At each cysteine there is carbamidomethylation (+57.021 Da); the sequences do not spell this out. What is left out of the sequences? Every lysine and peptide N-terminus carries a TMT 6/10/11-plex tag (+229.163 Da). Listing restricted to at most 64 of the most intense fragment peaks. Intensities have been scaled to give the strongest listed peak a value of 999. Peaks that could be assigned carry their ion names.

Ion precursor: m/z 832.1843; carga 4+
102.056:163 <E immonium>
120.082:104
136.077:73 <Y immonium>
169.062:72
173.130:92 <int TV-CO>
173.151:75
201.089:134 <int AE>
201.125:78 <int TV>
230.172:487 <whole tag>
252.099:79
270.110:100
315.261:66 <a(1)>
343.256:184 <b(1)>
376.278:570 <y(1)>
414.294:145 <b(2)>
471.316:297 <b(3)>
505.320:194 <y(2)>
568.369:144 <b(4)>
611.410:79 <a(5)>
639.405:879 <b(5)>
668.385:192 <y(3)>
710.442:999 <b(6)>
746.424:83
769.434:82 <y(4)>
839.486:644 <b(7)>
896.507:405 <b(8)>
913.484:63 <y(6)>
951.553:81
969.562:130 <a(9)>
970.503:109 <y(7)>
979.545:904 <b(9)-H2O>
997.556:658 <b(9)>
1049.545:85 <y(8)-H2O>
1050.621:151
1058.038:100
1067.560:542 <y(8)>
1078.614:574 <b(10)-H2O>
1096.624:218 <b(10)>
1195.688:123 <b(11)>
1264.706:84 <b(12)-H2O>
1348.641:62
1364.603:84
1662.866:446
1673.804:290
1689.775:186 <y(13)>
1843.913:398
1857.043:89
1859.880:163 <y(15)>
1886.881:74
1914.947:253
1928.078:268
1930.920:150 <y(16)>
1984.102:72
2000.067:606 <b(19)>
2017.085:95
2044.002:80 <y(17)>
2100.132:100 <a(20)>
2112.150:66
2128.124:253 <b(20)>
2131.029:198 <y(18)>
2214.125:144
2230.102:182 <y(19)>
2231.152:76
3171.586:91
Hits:
* LAGPAAEGTVVSLAGLPLDQMPGGSTYEK with a potassium ion in place of a proton (+37.956 Da) (unlocalised): highly likely, 90%
Organism: Cupriavidus necator

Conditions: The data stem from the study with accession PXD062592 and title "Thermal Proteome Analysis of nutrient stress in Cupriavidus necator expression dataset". Sample from Cupriavidus necator H16. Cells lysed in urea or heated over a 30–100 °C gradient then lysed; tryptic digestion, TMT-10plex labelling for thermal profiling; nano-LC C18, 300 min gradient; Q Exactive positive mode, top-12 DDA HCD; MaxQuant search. Sample details: strain: H16; material: cells. Digest: trypsin. Instrument of acquisition: Q Exactive. Processing: isotope clusters collapsed and converted to charge 1; other peaks left as measured.